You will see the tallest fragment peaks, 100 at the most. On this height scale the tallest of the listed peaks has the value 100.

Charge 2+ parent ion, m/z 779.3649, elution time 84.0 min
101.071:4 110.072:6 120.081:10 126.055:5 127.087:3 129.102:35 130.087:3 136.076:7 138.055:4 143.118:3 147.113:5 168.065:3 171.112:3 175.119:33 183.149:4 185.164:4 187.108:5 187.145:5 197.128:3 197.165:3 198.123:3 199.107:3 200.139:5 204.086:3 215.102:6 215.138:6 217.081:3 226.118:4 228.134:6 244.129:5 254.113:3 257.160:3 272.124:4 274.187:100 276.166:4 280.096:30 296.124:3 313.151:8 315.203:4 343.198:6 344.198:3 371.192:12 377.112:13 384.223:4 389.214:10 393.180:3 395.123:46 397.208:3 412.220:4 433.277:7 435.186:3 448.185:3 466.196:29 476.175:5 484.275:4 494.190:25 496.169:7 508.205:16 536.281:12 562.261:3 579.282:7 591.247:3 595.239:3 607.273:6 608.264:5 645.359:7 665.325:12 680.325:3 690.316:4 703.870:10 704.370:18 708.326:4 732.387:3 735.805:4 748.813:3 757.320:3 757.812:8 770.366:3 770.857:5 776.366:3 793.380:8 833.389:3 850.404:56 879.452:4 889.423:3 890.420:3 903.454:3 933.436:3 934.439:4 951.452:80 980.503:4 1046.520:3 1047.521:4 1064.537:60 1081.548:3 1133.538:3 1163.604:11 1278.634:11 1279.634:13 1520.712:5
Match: C[+47.9847]KDVLTGQEFDVR
Assignment confidence: 70%
Next best: none of these [30%]
Ion assignments: 101.071 immonium Q; 120.081 immonium F; 175.119 y_1; 187.108 internal-DV-CO; 187.145 internal-LT-CO; 197.128 internal-LT-H2O; 215.102 internal-DV; 215.138 internal-LT; 244.129 internal-KD; 257.160 y_2-NH3; 274.187 y_2; 280.096 b_2; 343.198 internal-KDV; 377.112 b_3-H2O; 389.214 y_3; 395.123 b_3; 466.196 a_4; 494.190 b_4; 536.281 y_4; 579.282 a_5; 607.273 b_5; 665.325 y_5; 680.325 a_6; 690.316 b_6-H2O; 703.870 y_12^2; 708.326 b_6; 770.857 p-NH3^2; 793.380 y_6; 850.404 y_7; 933.436 y_8-H2O; 951.452 y_8; 1046.520 y_9-H2O; 1047.521 y_9-H2O+i; 1064.537 y_9; 1163.604 y_10; 1278.634 y_11; 1279.634 y_11+i

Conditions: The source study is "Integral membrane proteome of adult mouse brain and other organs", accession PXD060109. Derived from Mus musculus. Conditions of this sample: genotype: wild type; material: intestine; extract: integral membrane fraction (carbonate-extracted); time: adult. Digestion protease: trypsin.